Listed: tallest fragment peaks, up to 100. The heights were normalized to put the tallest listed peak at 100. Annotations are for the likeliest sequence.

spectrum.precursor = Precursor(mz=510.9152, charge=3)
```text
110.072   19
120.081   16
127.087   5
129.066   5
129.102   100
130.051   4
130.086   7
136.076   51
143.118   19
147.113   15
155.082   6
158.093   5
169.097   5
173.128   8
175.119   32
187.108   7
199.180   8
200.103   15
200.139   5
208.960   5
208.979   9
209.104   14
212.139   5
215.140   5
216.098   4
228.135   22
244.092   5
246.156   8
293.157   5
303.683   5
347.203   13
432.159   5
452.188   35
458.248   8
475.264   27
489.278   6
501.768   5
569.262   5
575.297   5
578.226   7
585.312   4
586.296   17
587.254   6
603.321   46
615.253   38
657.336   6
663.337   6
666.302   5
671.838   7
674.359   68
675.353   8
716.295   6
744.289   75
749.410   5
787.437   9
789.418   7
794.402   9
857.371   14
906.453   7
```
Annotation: [(175.119, "y1"), (246.156, "y2"), (347.203, "y3"), (475.264, "y4"), (603.321, "y5"), (674.359, "y6"), (787.437, "y7"), (209.104, "b2"), (452.188, "b5"), (615.253, "b6"), (744.289, "b7"), (857.371, "b8"), (158.093, "y1-NH3"), (585.312, "y5-H2O"), (586.296, "y5-NH3"), (293.157, "y5-H2O 2+"), (657.336, "y6-NH3"), (587.254, "a6"), (716.295, "a7"), (129.066, "int AG"), (200.103, "int AQ"), (244.092, "int DAG"), (110.072, "imm. H"), (136.076, "imm. Y")]
First choice: HADAGYELAQQTAR
Probability correct: 0.99
Could also be: -
Mods: none
Precursor error: +1.0 ppm
Intensity explained: 60%
Backbone bonds with an ion: 10 of 13
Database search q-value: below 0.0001
Neutral mass: 1529.724 Da

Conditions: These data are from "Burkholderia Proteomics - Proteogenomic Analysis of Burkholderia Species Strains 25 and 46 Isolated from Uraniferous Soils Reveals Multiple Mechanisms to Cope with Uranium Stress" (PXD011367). organism=Burkholderia sp. H5.7(2011). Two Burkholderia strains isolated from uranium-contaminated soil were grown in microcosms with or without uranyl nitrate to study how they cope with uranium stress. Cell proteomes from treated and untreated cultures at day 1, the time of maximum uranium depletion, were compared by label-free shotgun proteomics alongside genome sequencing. Recorded for this sample: strain: SRS-46; genome: SAMN08567954; material: cells; treatment: uranyl nitrate; dose: 1000 µM uranium; time: 1 day; medium: 4 M medium with 0.04% yeast extract. Enzyme used for proteolysis: trypsin. The spectra were recorded on Q Exactive.